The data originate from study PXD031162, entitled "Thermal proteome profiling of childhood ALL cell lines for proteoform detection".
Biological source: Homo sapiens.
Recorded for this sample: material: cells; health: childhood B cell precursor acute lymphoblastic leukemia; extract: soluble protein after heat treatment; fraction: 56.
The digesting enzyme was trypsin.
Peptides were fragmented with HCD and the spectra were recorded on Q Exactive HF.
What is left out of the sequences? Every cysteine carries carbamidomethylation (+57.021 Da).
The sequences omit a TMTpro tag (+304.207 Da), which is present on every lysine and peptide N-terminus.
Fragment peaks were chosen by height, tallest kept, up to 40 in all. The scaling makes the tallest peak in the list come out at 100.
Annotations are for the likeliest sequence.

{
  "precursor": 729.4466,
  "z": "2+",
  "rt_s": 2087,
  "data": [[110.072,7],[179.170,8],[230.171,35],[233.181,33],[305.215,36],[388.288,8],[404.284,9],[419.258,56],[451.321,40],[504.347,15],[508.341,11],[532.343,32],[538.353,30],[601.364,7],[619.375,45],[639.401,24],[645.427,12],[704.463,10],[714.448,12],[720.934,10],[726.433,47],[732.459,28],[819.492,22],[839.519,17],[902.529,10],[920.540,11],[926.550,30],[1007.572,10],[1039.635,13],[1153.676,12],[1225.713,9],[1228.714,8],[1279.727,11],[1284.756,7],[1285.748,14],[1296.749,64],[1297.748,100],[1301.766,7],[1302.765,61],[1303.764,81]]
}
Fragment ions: 305.215: tag ion; 419.258: b1; 451.321: y1; 504.347: a2; 532.343: b2; 538.353: y2; 601.364: b3-H2O; 619.375: b3; 639.401: y3; 704.463: a4; 714.448: b4-H2O; 720.934: precursor-NH3^2+; 726.433: y4; 732.459: b4; 819.492: b5; 839.519: y5; 902.529: b6-H2O; 920.540: b6; 926.550: y6; 1007.572: b7; 1039.635: y7
Putative IDs: {"NLSLSTSK": 0.99}
Modified residues: only the fixed ones
Molecular formula: C51[13C]14H114N12[15N]4O20
Mass error: +2.7 ppm
Explained intensity: 50%
Bond coverage: 7 of 7
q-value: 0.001
Taxon: Homo sapiens
Observed mass: 1456.879 Da